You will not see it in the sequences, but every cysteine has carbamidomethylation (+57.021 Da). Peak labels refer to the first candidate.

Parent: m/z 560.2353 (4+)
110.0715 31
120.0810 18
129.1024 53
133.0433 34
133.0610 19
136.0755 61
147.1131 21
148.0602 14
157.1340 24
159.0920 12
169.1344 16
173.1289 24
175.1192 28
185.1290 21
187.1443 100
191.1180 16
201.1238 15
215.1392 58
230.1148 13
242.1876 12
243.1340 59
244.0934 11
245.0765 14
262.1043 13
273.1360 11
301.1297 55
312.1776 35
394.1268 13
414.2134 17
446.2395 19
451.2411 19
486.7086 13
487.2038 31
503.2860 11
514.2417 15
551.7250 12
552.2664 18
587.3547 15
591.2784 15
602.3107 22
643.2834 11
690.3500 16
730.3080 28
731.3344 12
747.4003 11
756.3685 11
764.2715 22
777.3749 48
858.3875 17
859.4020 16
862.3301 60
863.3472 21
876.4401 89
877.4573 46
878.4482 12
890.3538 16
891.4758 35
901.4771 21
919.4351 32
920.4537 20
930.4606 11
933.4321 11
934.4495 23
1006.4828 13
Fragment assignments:
187.1443 a2+
136.0755 immonium Y
862.3301 y15++
215.1392 b2+
312.1776 y2+
133.0433 immonium C(cam)
110.0715 immonium H
730.3080 y6+
175.1192 y1+
764.2715 y13++
414.2134 internal LYH
890.3538 y7+
514.2417 y4+
643.2834 y5+
Peptide matches:
1. TLYHPVSGSCMDCSESDHR - 90%
PTMs: only the fixed ones
Share of listed intensity explained: 32%
Cleavages seen: 9 of 18
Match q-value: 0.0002
Source protein: Polypeptide N-acetylgalactosaminyltransferase 10 (Galnt10, Q6P9S7)
Protein's organism: Mus musculus
Observed mass: 2236.912 Da
Residues the ladder does not order: T1-L2, Y3-H4, P5-V6, S7-D12, S16-D17

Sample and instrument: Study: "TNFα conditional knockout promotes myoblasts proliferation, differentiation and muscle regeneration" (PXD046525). Organism(s): Mus musculus. Recorded for this sample: material: primary myoblasts; genotype: floxed control (Tnf flox); time: 2 days differentiation; extract: cytoplasmic protein fraction. Digestion enzyme: trypsin. Precursors were fragmented using HCD; instrument: Orbitrap Exploris 480.